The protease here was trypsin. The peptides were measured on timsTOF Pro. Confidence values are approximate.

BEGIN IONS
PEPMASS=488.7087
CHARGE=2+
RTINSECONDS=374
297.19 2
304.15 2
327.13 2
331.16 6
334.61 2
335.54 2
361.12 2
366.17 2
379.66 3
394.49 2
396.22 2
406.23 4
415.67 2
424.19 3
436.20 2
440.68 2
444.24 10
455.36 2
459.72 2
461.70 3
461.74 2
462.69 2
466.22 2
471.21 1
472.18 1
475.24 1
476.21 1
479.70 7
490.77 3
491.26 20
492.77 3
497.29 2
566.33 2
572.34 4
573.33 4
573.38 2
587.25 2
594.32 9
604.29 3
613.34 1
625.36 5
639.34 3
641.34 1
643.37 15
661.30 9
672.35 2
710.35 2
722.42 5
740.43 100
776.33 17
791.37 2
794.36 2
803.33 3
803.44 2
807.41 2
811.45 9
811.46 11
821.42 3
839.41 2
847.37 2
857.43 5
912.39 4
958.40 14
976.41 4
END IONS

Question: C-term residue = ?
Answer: That is histidine (H).

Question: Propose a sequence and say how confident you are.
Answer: EADGYREH
Chance of being right: 0.95
Other candidates: n/a

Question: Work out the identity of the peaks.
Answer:
y4: 604.29
y5: 661.30
y5++: 331.16
y6: 776.33
y7: 847.37
y7++: 424.19
y4-NH3: 587.25
y6-H2O++: 379.66
y7-NH3++: 415.67
b7-H2O: 803.33
prec-H2O++: 479.70
prec: 976.41

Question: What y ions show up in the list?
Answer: y4, y5, y6 and y7.

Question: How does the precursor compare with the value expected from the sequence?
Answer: The m/z should be 488.7096 in theory, so the error is -1.8 ppm.